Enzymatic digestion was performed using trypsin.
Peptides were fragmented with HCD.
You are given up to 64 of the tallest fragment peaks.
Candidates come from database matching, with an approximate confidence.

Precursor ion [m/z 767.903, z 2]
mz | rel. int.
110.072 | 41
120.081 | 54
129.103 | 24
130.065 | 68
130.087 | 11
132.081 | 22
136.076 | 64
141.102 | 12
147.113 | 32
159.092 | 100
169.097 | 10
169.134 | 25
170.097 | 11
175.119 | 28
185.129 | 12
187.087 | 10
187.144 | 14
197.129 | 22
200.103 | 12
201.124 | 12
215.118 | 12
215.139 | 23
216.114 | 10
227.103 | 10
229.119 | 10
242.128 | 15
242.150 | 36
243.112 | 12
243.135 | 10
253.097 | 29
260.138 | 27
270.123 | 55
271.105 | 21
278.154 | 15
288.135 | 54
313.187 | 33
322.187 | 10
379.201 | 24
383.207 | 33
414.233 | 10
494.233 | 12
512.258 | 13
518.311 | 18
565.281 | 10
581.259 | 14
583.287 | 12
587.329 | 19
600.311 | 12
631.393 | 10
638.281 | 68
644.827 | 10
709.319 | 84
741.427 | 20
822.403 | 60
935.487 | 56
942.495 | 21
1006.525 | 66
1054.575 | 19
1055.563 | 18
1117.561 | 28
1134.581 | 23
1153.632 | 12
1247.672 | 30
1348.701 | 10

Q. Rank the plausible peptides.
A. WTLQALLAGSDTMK [99%]

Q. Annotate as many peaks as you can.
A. 129.103 -> y1-H2O | 130.087 -> y1-NH3 | 147.113 -> y1 | 159.092 -> W immonium | 185.129 -> int. AL | 187.144 -> int. TL-CO | 197.129 -> int. TL-H2O | 200.103 -> int. QA | 215.139 -> int. TL | 242.150 -> int. LQ | 260.138 -> a2 | 270.123 -> b2-H2O | 278.154 -> y2 | 288.135 -> b2 | 313.187 -> int. LQA | 379.201 -> y3 | 383.207 -> b3-H2O | 414.233 -> int. TLQA | 494.233 -> y4 | 581.259 -> y5 | 583.287 -> b5-NH3 | 600.311 -> b5 | 638.281 -> y6 | 709.319 -> y7 | 822.403 -> y8 | 935.487 -> y9 | 1006.525 -> y10 | 1117.561 -> y11-NH3 | 1134.581 -> y11 | 1247.672 -> y12